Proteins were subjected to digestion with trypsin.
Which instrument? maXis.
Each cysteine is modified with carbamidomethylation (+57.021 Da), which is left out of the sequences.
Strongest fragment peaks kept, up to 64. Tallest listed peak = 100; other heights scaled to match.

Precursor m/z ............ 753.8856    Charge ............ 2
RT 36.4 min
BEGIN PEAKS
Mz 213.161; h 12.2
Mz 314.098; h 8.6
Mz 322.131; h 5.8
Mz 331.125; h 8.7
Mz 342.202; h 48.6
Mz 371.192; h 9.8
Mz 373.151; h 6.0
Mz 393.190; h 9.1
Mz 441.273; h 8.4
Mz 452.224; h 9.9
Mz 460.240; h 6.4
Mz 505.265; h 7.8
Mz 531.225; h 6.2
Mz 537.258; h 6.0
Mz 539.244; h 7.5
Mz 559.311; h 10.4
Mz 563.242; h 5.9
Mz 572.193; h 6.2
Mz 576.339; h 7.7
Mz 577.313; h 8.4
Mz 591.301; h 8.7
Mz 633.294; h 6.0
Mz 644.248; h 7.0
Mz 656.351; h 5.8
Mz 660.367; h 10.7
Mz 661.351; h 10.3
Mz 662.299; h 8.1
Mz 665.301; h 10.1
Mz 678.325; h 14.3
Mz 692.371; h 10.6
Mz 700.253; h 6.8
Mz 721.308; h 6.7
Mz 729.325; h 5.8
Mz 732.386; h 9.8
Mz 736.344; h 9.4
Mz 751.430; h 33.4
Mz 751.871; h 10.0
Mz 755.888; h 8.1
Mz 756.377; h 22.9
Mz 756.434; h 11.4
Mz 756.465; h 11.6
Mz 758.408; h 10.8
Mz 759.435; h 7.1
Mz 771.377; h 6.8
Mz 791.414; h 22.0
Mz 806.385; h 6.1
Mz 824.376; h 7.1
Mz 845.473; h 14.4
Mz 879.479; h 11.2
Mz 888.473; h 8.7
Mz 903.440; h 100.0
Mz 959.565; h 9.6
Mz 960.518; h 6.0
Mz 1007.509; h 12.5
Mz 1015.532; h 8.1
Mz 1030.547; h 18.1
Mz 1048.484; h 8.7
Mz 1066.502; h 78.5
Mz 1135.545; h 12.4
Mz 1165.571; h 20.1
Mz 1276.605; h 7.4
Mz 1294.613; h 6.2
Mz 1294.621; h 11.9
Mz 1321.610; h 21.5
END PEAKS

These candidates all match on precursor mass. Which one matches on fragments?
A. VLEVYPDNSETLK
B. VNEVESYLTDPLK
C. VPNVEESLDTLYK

(A)
Totals of matched b and y ions: 10 for A, 0 for B and 0 for C.

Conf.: secure
What each peak is:
* 213.161 = b2
* 331.125 = NSE internal
* 342.202 = b3
* 441.273 = b4
* 452.224 = y8^2
* 505.265 = LEVY internal
* 559.311 = y5-H2O
* 577.313 = y5
* 644.248 = PDNSET internal
* 806.385 = y7
* 903.440 = y8
* 1048.484 = y9-H2O
* 1066.502 = y9
* 1165.571 = y10
* 1276.605 = y11-H2O
* 1294.613 = y11